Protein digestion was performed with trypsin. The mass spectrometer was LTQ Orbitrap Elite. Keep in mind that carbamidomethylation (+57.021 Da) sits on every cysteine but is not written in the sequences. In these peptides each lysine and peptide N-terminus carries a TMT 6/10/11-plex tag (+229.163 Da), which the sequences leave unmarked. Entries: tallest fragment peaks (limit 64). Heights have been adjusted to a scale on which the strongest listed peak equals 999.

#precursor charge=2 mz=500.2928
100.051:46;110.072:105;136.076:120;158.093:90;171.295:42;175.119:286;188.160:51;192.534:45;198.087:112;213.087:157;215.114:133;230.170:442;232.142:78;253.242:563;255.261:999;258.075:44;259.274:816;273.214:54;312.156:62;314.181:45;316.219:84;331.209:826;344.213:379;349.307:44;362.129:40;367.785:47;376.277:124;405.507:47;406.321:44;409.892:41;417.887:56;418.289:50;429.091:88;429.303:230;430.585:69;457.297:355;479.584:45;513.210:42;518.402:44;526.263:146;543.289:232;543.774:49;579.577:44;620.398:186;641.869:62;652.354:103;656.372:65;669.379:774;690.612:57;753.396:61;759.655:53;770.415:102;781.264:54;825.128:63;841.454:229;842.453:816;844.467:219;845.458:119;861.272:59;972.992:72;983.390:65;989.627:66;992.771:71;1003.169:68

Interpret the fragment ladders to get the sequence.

A neutral mass of 998.571 Da follows from the precursor at m/z 500.2928 with charge 2+.

y-ion ladder, read starting at the C-terminus, from H2O plus a proton (19.018):
y1 175.119: +156.101 = R
y2 232.142: +57.023 = G
y3 331.209: +99.067 = V
y5 543.289: +212.080 = a gap that may be D + P (this step gives no order)
y6 656.372: +113.083 = L/I
From the last y ion to the intact peptide (MH+): 343.21 = N with the terminal +229.16

Series: b; read from: N-terminus; start: a proton (1.007):
b1 344.213: +343.206 = N with the terminal +229.16
b2 457.297: +113.084 = L/I
b4 669.379: +212.082 = a gap that may be D + P (this step gives no order)
Mass difference, last b ion to MH+ minus H2O: 312.19 = a gap consistent with R + R

These steps get as far as NL[gap 212.082]VGR, leaving the gaps open. L = Leu or Ile.

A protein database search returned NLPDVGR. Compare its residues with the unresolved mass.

Gap 212.082 -> PD (212.080)
The peptide's calculated mass is 998.571 Da.

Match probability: 90%
Annotation:
158.093 y1-NH3
175.119 y1
215.114 y2-NH3
230.170 tag ion
232.142 y2
312.156 internal-PDV
314.181 y3-NH3
316.219 a1
331.209 y3
344.213 b1
429.303 a2
457.297 b2
526.263 y5-NH3
543.289 y5
652.354 b4-NH3
656.372 y6
669.379 b4